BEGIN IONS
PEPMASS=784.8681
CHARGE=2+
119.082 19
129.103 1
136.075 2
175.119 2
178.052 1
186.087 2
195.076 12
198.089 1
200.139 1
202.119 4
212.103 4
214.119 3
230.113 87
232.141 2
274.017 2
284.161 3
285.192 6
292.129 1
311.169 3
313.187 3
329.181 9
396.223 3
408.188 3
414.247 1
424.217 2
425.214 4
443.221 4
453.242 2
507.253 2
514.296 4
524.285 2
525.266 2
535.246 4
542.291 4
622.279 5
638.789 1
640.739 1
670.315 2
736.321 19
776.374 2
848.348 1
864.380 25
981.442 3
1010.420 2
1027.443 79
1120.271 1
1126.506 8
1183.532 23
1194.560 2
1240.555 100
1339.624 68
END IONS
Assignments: 175.119 y(1)+ +R; 232.141 y(2)+ +G; 535.246 y(5)+ +S[+27.9949]ST; 622.279 y(6)+ +S; 736.321 y(7)+ +N; 864.380 y(8)+ +Q; 1027.443 y(9)+ +Y; 1126.506 y(10)+ +V; 1183.532 y(11)+ +G; 1240.555 y(12)+ +G; 1339.624 y(13)+ +V; 670.315 y(13)++; 230.113 b(2)+ +TQ; 329.181 b(3)+ +V; 443.221 b(5)+ +GG; 542.291 b(6)+ +V; 1010.420 y(9)-NH3+; 212.103 b(2)-H2O+; 311.169 b(3)-H2O+; 425.214 b(5)-H2O+; 524.285 b(6)-H2O+; 525.266 b(6)-NH3+; 202.119 a(2)+; 514.296 a(6)+; 214.119 internal-VGG; 292.129 internal-YQ; 313.187 internal-VGGV; 136.075 immonium Y
Best candidate: TQVGGVYQNSS[+27.9949]STGR
Confidence: unlikely, 25%
Alternative assignments: TQVGGVYQNSSS[+27.9949]TGR (unlikely, 25%); TQVGGVYQNS[+27.9949]SSTGR (unlikely, 25%); TQVGGVYQNSSST[+27.9949]GR (unlikely, 10%)
Localization is not certain.
Taxon: Flavobacterium johnsoniae

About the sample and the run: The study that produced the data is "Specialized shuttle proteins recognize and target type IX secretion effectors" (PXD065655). Sample from Flavobacterium johnsoniae. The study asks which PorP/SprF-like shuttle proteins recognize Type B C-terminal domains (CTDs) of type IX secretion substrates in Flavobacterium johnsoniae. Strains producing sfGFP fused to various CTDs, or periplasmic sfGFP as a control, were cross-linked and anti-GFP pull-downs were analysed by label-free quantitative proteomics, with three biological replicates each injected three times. Recorded for this sample: strain: CJ1827 (streptomycin-resistant derivative of ATCC 17061); material: cell lysate; medium: Casitone Yeast Extract (CYE); extract: anti-GFP co-immunoprecipitation after DSSO cross-linking. Proteins were digested with trypsin. Spectra from Q Exactive Plus. Fragment m/z values are singly charged equivalents where a charge could be assigned, and as recorded otherwise.